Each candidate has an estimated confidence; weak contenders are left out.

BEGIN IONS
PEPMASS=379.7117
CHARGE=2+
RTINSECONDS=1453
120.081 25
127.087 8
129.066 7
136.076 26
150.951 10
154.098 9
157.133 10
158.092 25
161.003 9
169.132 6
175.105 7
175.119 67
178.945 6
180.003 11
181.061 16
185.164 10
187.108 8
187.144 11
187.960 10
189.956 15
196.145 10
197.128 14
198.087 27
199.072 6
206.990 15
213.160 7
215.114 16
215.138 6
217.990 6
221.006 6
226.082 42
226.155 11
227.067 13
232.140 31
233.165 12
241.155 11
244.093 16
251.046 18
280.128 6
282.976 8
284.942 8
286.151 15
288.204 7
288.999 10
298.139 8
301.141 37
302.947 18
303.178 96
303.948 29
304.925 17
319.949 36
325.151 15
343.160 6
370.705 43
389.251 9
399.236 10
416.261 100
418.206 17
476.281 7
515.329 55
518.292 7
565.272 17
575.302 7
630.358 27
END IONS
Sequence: QDVLAGR
How sure: very strong
Modified residues: none; Calculated monoisotopic mass: 757.4083 Da; Share of listed intensity explained: 51%; Bonds covered: 6 of 6; Taxon: Salpingoeca rosetta; Stretches of unproven order: none
Fragment assignments: 416.261 (y4), 303.178 (y3), 175.119 (y1), 515.329 (y5), 370.705 (precursor-H2O++), 226.082 (b2-H2O), 232.140 (y2), 630.358 (y6), 158.092 (y1-NH3), 244.093 (b2), 215.114 (y2-NH3), 286.151 (y3-NH3), 325.151 (b3-H2O), 227.067 (b2-NH3), 185.164 (int. VL-CO), 399.236 (y4-NH3), 129.066 (int. AG), 213.160 (int. VL), 343.160 (b3)

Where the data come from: The proteins underwent trypsin digestion.